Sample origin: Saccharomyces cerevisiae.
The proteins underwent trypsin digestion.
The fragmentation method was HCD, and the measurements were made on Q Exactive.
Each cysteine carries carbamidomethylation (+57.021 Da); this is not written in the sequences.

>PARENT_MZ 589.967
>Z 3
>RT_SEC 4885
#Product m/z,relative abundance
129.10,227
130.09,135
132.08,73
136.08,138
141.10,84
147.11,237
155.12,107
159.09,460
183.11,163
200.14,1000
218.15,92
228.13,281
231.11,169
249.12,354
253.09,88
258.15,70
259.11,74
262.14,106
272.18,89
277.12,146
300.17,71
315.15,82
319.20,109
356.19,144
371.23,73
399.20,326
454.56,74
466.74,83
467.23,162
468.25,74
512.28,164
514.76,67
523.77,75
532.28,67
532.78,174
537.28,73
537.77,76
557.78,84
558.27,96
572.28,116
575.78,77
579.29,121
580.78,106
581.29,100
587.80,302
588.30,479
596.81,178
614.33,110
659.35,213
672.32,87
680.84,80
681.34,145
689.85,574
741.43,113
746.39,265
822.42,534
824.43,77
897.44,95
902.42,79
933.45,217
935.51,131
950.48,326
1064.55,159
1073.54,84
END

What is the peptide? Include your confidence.
EFLWQEGHTAHLTAK [almost certain]

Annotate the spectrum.
200.14 = y2-H2O | 689.85 = y12++ | 588.30 = y11-NH3++ | 159.09 = immonium W | 249.12 = a2 | 587.80 = y11-H2O++ | 746.39 = y13++ | 147.11 = y1 | 129.10 = y1-H2O | 596.81 = y11++ | 532.78 = y10++ | 1064.55 = y10 | 277.12 = b2 | 681.34 = y12-NH3++ | 130.09 = y1-NH3 | 935.51 = y9 | 741.43 = y7 | 319.20 = y3 | 558.27 = b4-H2O | 218.15 = y2 | 272.18 = internal LW-CO | 315.15 = internal WQ | 680.84 = y12-H2O++ | 523.77 = y10-H2O++ | 468.25 = y9++ | 259.11 = b2-H2O | 300.17 = internal LW
Likely also present: NLQYFIHDK, charge 2, m/z 589.31; its peaks: 228.13 = b2 | 262.14 = y2 | 356.19 = b3 | 399.20 = y3 | 512.28 = y4 | 659.35 = y5 | 822.42 = y6 | 950.48 = y7